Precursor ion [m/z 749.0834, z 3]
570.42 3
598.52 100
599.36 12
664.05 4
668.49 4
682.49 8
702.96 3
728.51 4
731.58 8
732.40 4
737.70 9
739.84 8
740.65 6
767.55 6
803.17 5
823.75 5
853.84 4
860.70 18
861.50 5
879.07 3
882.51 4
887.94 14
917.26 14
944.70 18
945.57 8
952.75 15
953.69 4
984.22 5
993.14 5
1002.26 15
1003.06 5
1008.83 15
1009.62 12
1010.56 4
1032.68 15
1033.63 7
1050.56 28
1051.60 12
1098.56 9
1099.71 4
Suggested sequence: EIVALDKLPAPPETSNPIVNK
ID confidence: 0.99
Mods: none
Elemental formula: C101H169N25O32
Calculated mass: 2244.2365 Da
Matched intensity: 55%
Precursor neutral mass: 2244.228 Da
Fragment assignments: 570.42 = y5; 1098.56 = y10; 598.52 = y11(2+); 682.49 = y13(2+); 803.17 = y15(2+); 860.70 = y16(2+); 917.26 = y17(2+); 952.75 = y18(2+); 1002.26 = y19(2+); 882.51 = b8; 1032.68 = b10-H2O; 1050.56 = b10 or b20(2+); 1099.71 = y10 isotope

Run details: Species in the dataset: Bathymodiolus thermophilus and Bathymodiolus azoricus. Experimental condition: material: gill tissue. Digested with trypsin. Fragment m/z values are accurate only to about 0.5.